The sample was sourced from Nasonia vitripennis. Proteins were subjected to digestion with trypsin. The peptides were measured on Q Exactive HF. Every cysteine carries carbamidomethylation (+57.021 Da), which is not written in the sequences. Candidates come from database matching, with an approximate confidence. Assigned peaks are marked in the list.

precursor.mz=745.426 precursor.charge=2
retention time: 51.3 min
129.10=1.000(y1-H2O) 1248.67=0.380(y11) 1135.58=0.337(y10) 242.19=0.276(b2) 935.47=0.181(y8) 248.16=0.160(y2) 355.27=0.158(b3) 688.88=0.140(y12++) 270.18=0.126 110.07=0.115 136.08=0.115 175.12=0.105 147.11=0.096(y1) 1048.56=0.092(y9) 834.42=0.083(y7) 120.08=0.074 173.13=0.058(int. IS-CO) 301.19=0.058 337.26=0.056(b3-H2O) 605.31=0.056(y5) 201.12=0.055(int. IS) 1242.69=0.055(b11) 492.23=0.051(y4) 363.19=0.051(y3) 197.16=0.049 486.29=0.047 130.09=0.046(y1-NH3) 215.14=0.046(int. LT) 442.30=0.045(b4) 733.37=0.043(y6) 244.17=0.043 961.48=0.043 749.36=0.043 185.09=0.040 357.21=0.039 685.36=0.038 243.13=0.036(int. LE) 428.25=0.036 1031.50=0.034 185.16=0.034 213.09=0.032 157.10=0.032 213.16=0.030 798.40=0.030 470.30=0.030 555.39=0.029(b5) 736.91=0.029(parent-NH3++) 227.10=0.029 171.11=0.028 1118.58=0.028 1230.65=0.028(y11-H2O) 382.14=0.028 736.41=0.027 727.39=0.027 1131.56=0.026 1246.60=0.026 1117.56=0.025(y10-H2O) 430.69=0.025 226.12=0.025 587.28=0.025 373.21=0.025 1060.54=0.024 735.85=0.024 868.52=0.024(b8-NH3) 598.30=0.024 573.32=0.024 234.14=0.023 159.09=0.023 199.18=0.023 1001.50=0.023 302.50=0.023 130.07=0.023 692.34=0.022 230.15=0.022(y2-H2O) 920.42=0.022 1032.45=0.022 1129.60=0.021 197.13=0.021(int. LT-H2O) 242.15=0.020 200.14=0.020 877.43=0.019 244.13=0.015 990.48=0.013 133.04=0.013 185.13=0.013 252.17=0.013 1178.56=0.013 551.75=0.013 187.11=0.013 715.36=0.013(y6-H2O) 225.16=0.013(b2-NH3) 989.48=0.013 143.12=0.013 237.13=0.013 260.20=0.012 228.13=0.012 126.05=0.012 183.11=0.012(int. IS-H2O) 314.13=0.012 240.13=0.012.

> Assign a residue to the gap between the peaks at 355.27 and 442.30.
Delta = 87.03; match: serine (S) (residue mass 87.03).

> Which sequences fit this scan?
IKISLTTQLEDTK (confident, 99%)

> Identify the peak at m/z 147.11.
The peak at m/z 147.11 belongs to y1, i.e. the last residue (K), charge 1+.

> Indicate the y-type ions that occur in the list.
y1, y2, y3, y4, y5, y6, y7, y8, y9, y10, y11 and y12.

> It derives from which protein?
Myosin heavy chain, muscle (A0A7M7PYU5), residues 1363 to 1375; it is shared, with other genes numbering 29.

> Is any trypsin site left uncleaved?
Missed cleavage count: 1; located after K2.